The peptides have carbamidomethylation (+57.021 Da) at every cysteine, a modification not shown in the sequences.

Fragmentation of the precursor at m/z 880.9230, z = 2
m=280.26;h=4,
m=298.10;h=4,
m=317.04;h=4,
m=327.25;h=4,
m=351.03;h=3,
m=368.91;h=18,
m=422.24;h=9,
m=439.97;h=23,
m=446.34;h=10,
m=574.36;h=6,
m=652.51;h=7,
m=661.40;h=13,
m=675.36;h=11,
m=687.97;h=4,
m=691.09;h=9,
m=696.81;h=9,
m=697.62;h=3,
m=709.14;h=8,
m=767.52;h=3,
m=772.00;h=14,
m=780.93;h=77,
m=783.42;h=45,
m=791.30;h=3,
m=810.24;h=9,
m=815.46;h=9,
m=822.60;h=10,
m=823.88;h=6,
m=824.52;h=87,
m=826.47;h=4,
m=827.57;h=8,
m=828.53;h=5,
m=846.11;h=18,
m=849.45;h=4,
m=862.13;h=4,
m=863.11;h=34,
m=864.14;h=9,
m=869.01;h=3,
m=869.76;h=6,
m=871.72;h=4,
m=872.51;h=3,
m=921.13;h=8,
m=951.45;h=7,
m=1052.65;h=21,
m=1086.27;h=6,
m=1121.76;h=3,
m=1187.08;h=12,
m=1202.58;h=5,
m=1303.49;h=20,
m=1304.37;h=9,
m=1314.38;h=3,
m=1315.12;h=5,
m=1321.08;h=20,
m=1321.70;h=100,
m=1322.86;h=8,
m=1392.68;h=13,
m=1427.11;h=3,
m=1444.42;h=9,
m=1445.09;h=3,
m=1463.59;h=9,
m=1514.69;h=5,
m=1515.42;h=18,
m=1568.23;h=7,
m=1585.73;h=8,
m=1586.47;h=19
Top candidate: [+42.0106]-ASPAAPTATEFTQEAAR, probability 99%
Modifications: acetylation on the N-terminus
Molecular formula: C75H117N21O28
Theoretical neutral mass: 1759.8377 Da
Mass error: -3.5 ppm
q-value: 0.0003
Residues whose order the peaks leave open: P6-A8
Ion assignments:
m=280.26;h=4 (?),
m=298.10;h=4 (b3),
m=317.04;h=4 (y3),
m=327.25;h=4 (?),
m=351.03;h=3 (b4-H2O),
m=368.91;h=18 (b4),
m=422.24;h=9 (b5-H2O),
m=439.97;h=23 (b5),
m=446.34;h=10 (y4),
m=574.36;h=6 (y5),
m=652.51;h=7 (?),
m=661.40;h=13 (y12++),
m=675.36;h=11 (y6),
m=687.97;h=4 (?),
m=691.09;h=9 (b8-H2O),
m=696.81;h=9 (y13++),
m=697.62;h=3 (?),
m=709.14;h=8 (b8),
m=767.52;h=3 (?),
m=772.00;h=14 (y15-H2O++),
m=780.93;h=77 (y15++),
m=783.42;h=45 (?),
m=791.30;h=3 (?),
m=810.24;h=9 (b9),
m=815.46;h=9 (y16-H2O++),
m=822.60;h=10 (y7),
m=823.88;h=6 (?),
m=824.52;h=87 (y16++),
m=826.47;h=4 (?),
m=827.57;h=8 (?),
m=828.53;h=5 (?),
m=846.11;h=18 (?),
m=849.45;h=4 (?),
m=862.13;h=4 (?),
m=863.11;h=34 (?),
m=864.14;h=9 (?),
m=869.01;h=3 (?),
m=869.76;h=6 (?),
m=871.72;h=4 (?),
m=872.51;h=3 (?),
m=921.13;h=8 (?),
m=951.45;h=7 (y8),
m=1052.65;h=21 (y9),
m=1086.27;h=6 (b11),
m=1121.76;h=3 (?),
m=1187.08;h=12 (?),
m=1202.58;h=5 (?),
m=1303.49;h=20 (y12-H2O),
m=1304.37;h=9 (y12-H2O 13C),
m=1314.38;h=3 (?),
m=1315.12;h=5 (?),
m=1321.08;h=20 (?),
m=1321.70;h=100 (y12),
m=1322.86;h=8 (y12 13C),
m=1392.68;h=13 (y13),
m=1427.11;h=3 (?),
m=1444.42;h=9 (b14),
m=1445.09;h=3 (?),
m=1463.59;h=9 (y14),
m=1514.69;h=5 (?),
m=1515.42;h=18 (b15),
m=1568.23;h=7 (?),
m=1585.73;h=8 (?),
m=1586.47;h=19 (b16)

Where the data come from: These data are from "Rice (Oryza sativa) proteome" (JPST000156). The sample under study is from Oryza sativa. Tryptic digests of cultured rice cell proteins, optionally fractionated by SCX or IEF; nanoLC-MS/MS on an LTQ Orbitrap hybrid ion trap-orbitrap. Experimental condition: material: undifferentiated cultured cells; extract: tryptic digest; fraction: IEF fraction 1. Digestion of the proteins employed trypsin. MS instrument: LTQ Orbitrap. Expect fragment mass errors of up to 0.5 m/z.